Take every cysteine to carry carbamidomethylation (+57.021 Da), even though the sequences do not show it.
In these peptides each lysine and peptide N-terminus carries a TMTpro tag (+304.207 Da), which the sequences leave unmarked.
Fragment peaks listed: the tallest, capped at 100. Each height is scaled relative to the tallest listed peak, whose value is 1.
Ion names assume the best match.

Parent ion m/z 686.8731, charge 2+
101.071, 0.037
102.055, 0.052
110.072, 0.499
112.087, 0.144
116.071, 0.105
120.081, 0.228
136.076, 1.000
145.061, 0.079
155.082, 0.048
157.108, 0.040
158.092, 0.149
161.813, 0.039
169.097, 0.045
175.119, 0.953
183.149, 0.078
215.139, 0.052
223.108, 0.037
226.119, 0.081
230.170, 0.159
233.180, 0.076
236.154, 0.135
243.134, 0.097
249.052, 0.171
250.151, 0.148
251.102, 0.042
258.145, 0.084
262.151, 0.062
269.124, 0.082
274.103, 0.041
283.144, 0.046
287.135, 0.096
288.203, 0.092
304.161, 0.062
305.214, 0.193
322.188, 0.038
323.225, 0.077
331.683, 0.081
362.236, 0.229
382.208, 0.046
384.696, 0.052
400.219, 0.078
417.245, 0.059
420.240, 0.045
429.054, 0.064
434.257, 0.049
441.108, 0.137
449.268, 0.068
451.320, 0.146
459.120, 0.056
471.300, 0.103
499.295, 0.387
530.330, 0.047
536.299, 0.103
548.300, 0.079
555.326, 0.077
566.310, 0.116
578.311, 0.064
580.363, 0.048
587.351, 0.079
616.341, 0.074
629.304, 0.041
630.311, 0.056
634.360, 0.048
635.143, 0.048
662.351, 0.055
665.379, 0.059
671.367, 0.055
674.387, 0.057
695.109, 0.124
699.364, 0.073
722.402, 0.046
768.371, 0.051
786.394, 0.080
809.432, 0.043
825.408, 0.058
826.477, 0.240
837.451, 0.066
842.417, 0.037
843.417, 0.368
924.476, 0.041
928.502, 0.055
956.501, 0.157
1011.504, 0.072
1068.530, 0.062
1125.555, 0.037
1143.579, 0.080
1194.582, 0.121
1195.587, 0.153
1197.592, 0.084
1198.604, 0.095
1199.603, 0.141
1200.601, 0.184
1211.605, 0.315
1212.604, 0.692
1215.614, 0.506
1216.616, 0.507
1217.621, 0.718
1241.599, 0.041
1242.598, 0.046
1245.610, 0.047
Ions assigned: y1+ +R = 175.119, y2+ +E = 304.161, y3+ +L = 417.245, y4+ +L = 530.330, y5+ +G = 587.351, y6+ +S = 674.387, y7+ +Y = 837.451, y8+ +S = 924.476, y9+ +S = 1011.504, b1+ +G = 362.236, b2+ +S = 449.268, b3+ +S = 536.299, b4+ +Y = 699.364, b5+ +S = 786.394, b6+ +G = 843.417, b7+ +L = 956.501, y1-H2O+ = 157.108, y1-NH3+ = 158.092, y2-NH3+ = 287.135, y3-NH3+ = 400.219, b6-H2O+ = 825.408, a4+ = 671.367, a7+ = 928.502, internal SGL = 258.145, imm E = 102.055, imm R-NH3 = 112.087, imm Y = 136.076, whole tag = 305.214
Rank 1: GSSYSGLLER (confidence 0.99)
PTMs: only the fixed ones
Molecular formula: C53[13C]7H98N14[15N]2O20
Matched intensity: 34%
From protein: NAD kinase 2, mitochondrial (NADK2, Q4G0N4)
Organism: Homo sapiens

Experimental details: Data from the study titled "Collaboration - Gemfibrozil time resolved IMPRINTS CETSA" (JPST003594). Sampled organism(s): Homo sapiens. Sample details: strain: PC3; fraction: 8. The proteins underwent trypsin digestion. The fragmentation method was HCD, and the measurements were made on Q Exactive.